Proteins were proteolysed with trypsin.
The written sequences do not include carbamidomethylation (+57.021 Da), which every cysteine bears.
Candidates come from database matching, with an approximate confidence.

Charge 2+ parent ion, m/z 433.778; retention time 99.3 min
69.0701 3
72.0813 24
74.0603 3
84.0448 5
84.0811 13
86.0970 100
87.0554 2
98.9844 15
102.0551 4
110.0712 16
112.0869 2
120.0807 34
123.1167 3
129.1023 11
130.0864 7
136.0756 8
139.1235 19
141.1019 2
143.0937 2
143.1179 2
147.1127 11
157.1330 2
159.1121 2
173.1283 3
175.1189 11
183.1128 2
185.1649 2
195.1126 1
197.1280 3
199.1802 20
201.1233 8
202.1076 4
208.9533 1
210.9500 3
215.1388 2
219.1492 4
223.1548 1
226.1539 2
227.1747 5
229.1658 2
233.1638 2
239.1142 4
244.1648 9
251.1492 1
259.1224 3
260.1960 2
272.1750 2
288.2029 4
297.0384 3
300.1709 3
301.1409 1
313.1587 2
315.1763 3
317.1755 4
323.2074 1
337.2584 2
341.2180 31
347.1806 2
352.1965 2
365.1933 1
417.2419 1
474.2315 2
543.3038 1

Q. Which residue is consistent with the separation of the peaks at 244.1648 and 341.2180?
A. The residue mass of proline (P) is 97.0528, which matches the gap of 97.0532.

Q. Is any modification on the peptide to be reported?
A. No, none.

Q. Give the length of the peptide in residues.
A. A total of 7 residues.

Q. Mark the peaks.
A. immonium K-NH3 at 84.0811 | immonium L/I at 86.0970 | y1-H2O at 129.1023 | y1-NH3 at 130.0864 | y1 at 147.1127 | internal-PP at 195.1126 | a2 at 199.1802 | y2-H2O at 226.1539 | b2 at 227.1747 | y2 at 244.1648 | internal-LW-CO at 272.1750 | internal-LW at 300.1709 | y3-H2O at 323.2074 | y3 at 341.2180

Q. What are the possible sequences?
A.
* LILWPPK, probability 0.90

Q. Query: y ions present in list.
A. y1, y2 and y3.